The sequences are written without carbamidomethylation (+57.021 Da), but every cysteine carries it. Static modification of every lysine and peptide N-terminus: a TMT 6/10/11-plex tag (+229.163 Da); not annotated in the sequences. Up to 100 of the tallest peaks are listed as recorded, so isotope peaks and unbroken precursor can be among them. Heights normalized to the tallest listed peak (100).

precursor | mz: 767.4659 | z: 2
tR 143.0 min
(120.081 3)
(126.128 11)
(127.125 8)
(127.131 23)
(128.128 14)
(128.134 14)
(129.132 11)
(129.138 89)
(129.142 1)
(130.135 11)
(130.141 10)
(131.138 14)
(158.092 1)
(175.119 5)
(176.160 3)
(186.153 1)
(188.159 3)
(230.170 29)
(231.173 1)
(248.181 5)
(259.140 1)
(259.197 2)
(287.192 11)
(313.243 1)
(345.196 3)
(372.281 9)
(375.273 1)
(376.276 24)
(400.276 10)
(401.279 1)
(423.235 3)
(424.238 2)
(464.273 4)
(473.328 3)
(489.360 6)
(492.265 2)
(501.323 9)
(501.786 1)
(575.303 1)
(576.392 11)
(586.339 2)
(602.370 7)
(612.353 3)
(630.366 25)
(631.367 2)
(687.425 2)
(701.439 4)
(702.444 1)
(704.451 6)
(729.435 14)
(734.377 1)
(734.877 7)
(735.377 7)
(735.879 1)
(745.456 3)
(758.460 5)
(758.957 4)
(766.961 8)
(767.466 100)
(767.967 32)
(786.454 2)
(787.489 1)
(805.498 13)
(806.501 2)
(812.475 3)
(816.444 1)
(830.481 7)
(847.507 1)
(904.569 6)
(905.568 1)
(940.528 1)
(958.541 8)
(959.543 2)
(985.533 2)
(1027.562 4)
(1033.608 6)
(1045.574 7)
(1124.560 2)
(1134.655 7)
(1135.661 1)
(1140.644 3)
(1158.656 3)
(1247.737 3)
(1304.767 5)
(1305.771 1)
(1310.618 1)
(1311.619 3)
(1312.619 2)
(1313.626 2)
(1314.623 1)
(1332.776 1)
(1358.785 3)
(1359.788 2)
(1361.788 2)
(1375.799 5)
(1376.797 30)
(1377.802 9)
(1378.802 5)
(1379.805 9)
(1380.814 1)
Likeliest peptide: GLTEVTQSLK - very high, 99%
Mods: only the fixed ones | Chemical formula: C62[13C]8H122N14[15N]2O21 | Monoisotopic mass: 1532.9180 Da | Share of listed intensity explained: 79% | Species: Homo sapiens | Measured neutral mass: 1532.917 Da
Matched peaks: 376.276 is y1, 489.360 is y2, 576.392 is y3, 704.451 is y4, 805.498 is y5, 904.569 is y6, 1033.608 is y7, 1134.655 is y8, 1247.737 is y9, 287.192 is b1, 400.276 is b2, 501.323 is b3, 630.366 is b4, 729.435 is b5, 830.481 is b6, 958.541 is b7, 1045.574 is b8, 1158.656 is b9, 687.425 is y4-NH3, 787.489 is y5-H2O, 612.353 is b4-H2O, 812.475 is b6-H2O, 940.528 is b7-H2O, 1027.562 is b8-H2O, 1140.644 is b9-H2O, 259.197 is a1, 372.281 is a2, 473.328 is a3, 602.370 is a4, 701.439 is a5, 758.460 is precursor-H2O²⁺, 767.466 is precursor²⁺, 230.170 is tag ion, 126.128 is tag reporter, 127.125 is tag reporter, 127.131 is tag reporter, 128.128 is tag reporter, 128.134 is tag reporter, 129.132 is tag reporter, 129.138 is tag reporter, 129.142 is tag reporter, 130.135 is tag reporter, 130.141 is tag reporter, 131.138 is tag reporter, 231.173 is tag ion isotope, 401.279 is b2 isotope, 631.367 is b4 isotope, 702.444 is a5 isotope, 758.957 is precursor-H2O²⁺ isotope, 767.967 is precursor²⁺ isotope, 806.501 is y5 isotope, 905.568 is y6 isotope, 959.543 is b7 isotope, 1135.661 is y8 isotope

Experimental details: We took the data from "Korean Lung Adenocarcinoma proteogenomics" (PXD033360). Sample origin: Homo sapiens. Experimental condition: material: lung tissue; clinical group: never-smoker lung adenocarcinoma without EGFR or ALK alteration; extract: tryptic peptides, high-pH reversed-phase fraction, global proteome; fraction: 10. Enzyme used for proteolysis: trypsin. Fragmentation was carried out by HCD, with Q Exactive as the instrument.